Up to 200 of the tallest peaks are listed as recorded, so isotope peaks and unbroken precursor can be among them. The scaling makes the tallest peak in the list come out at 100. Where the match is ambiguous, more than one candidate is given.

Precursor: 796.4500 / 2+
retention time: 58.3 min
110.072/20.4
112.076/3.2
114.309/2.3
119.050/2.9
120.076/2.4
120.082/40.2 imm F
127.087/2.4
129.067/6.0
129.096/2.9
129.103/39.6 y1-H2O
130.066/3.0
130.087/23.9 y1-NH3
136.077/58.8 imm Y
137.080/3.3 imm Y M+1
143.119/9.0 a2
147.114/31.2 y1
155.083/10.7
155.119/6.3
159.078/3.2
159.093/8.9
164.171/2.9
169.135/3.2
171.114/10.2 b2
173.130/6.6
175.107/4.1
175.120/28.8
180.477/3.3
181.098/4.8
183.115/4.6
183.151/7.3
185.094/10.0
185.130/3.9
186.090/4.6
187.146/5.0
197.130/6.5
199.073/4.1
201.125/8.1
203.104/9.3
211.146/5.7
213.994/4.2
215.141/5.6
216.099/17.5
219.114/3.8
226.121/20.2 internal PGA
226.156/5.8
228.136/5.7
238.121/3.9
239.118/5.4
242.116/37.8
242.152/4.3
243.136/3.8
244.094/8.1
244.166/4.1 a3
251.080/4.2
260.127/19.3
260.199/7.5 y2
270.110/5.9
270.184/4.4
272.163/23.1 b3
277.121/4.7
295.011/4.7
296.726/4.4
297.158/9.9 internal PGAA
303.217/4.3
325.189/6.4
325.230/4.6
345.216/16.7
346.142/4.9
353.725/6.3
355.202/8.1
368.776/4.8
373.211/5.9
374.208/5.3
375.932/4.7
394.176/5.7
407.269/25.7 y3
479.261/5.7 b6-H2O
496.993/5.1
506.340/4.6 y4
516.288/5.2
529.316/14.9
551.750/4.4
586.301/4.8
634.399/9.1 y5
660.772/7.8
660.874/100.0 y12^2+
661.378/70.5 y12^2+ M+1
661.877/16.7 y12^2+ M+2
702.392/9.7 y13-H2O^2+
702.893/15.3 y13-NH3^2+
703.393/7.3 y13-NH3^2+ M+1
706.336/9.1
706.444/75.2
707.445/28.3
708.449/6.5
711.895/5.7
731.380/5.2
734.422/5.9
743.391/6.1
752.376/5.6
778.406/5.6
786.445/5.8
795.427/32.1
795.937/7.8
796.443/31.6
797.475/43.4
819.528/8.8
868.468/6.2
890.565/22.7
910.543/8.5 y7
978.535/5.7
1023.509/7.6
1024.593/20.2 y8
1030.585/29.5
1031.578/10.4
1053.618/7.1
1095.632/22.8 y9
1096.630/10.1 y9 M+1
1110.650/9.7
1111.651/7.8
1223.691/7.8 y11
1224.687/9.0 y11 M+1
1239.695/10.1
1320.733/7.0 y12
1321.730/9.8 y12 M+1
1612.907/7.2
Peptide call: LGTPGAANLYQVFIK 99%
Calculated monoisotopic mass: 1590.8770 Da
Explained intensity: 42%
Observed mass: 1590.885 Da
Order not fixed by the main ion series: L1-G2, G5-A6, L9-Y10

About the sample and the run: The sample under study is from Homo sapiens. Fragmented using HCD.